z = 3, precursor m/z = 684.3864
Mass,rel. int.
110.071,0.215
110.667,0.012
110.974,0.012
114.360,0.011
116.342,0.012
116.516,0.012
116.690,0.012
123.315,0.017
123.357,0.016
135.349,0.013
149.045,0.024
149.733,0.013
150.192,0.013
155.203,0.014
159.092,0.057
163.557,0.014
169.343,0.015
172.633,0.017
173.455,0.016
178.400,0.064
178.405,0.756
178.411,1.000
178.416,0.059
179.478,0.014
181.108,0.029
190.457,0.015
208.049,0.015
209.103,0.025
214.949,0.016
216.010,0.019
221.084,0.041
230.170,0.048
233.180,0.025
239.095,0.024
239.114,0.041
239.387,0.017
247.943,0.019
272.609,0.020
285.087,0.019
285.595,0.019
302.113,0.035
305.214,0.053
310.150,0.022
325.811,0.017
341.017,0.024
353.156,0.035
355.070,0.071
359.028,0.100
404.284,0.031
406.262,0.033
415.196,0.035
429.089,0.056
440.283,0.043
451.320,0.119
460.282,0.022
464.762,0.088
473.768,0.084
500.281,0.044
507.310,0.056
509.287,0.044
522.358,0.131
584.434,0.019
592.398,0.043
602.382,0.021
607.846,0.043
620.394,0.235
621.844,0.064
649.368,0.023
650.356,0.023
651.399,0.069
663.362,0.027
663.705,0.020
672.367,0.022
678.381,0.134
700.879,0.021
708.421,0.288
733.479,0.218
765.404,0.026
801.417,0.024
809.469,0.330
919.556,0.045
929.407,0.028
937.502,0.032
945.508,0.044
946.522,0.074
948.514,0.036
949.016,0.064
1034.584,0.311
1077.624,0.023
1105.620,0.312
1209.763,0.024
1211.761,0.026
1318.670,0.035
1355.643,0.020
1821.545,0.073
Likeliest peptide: (+304.21)-TTIIWDAHTGEAK(+304.21) - 99%
Chemical formula: C80[13C]14H149N19[15N]4O27 | Calculated monoisotopic mass: 2050.1344 Da | Matched intensity: 51% | Cleavages seen: 12 of 12 | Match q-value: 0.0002 | Order not shown by the fragments: none
Annotation: y5 at 809.47 | b7 at 1105.62 | b6 at 1034.58 | y4 at 708.42 | b3 at 620.39 | b4 at 733.48 | immonium H at 110.07 | parent-18^3 at 678.38 | y2 at 522.36 | y1 at 451.32 | y6-18^2 at 464.76 | y6^2 at 473.77 | y6 at 946.52 | y3 at 651.40 | b8^2 at 621.84 | immonium W at 159.09 | b2 at 507.31 | intact tag at 305.21 | b5 at 919.56 | y7^2 at 509.29 | y7-18^2 at 500.28 | a3 at 592.40 | int(HT) at 239.11 | y9 at 1318.67 | int(IWD) at 415.20 | int(WD) at 302.11 | b1 at 406.26 | int(AH-28) at 181.11 | b9-18^2 at 663.36 | b11^2 at 765.40 | int(AH) at 209.10 | a7 at 1077.62 | int(AHT) at 310.15 | b9^2 at 672.37 | b10^2 at 700.88 | b3-18 at 602.38

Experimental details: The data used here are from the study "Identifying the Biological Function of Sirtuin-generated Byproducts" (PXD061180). The material is from Homo sapiens. Sample details: strain: HCT116; material: cell lysate; extract: soluble fraction after 48-58 °C heat gradient; multiplexed treatments: water control, O-acetyl-ADP-ribose, ADP-ribose, nicotinamide, NAD, AMP (1 mM each). Cleavage enzyme: trypsin. Instrument: Orbitrap Fusion Lumos; fragmentation: HCD.